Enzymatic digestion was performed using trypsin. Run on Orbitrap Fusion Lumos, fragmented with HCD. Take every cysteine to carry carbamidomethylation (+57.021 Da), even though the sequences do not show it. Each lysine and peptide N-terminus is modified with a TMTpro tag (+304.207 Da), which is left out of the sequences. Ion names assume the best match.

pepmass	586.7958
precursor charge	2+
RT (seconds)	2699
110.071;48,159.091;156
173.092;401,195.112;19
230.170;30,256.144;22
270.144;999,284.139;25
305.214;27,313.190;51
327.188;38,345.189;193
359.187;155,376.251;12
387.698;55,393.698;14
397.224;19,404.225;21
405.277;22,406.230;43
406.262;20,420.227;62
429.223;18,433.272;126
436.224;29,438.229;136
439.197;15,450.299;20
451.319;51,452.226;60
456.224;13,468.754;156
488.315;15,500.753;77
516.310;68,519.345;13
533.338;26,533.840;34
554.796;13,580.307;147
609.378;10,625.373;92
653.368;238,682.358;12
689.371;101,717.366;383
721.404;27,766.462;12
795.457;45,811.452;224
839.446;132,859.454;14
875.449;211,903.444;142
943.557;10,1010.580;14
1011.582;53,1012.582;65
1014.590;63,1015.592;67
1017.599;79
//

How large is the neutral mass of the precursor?
1171.577 Da, obtained as 2 × (m/z − 1.00728).

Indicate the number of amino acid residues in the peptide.
7 amino acid residues.

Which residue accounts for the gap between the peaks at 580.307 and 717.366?
Observed difference: 137.059. Matching residue: histidine (H). Residue mass: 137.059.

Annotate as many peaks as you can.
Imm-H 110.07
Imm-W 159.09
y2 173.09
int(PP) 195.11
int(WP-CO) 256.14
y3 270.14
int(WP) 284.14
intact tag 305.21
a1 405.28
b1 433.27
b4++ 452.23
y4 456.22
b5++ 500.75
b2-CH4SO 516.31
p-CH4SO++ 554.80
b2 580.31
b3-CH4SO 653.37
a3 689.37
b3 717.37
b4-CH4SO 839.45
a4 875.45
b4 903.44

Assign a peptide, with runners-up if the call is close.
- QM[Oxidation]HWPPG (probable, 95%)

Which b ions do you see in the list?
b1, b2, b3, b4 and b5.

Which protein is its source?
Adenosine 5'-monophosphoramidase HINT1 (HINT1, P49773), residues 120 to 126.